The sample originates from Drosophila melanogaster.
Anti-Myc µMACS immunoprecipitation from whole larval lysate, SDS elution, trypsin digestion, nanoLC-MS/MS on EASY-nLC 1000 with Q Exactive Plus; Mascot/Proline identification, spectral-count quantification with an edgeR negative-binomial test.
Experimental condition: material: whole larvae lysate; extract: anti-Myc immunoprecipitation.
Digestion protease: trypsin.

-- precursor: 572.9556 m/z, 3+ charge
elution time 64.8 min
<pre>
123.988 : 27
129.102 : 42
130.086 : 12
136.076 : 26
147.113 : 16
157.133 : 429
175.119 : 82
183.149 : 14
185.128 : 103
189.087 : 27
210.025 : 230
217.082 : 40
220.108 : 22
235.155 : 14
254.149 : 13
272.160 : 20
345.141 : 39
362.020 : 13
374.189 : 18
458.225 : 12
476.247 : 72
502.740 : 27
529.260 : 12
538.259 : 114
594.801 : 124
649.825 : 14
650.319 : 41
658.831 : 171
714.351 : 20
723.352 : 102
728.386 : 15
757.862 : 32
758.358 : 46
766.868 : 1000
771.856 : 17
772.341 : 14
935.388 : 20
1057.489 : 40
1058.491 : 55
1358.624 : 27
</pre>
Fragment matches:
  175.119 y1 +R
  476.247 y4 +TAE
  374.189 y6++ +RD
  502.740 y8++ +QE
  538.259 y9++ +A
  594.801 y10++ +I
  658.831 y11++ +Q
  723.352 y12++ +E
  766.868 y13++ +S
  185.128 b2 +AI
  272.160 b3 +S
  529.260 b5 +EQ
  1058.491 y9-NH3
  649.825 y11-H2O++
  650.319 y11-NH3++
  714.351 y12-H2O++
  757.862 y13-H2O++
  758.358 y13-NH3++
  254.149 b3-H2O
  157.133 a2
  189.087 int SE-CO
  217.082 int SE
  345.141 int SEQ
  458.225 int ISEQ
Candidates, best first:
* AISEQIAQERDTAER [0.99]
PTMs: none
Elemental formula: C69H117N23O28
Theoretical neutral mass: 1715.8438 Da
Precursor mass error: +0.7 ppm
Explained intensity: 83%
Backbone bonds with an ion: 9 of 14
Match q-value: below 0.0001
Source protein: Myosin heavy chain, non-muscle (zip, Q99323)
Residues: 1546-1560
Measured neutral mass: 1715.845 Da
Order not fixed by the main ion series: A1-I2, Q8-E9, R10-D11, T12-E14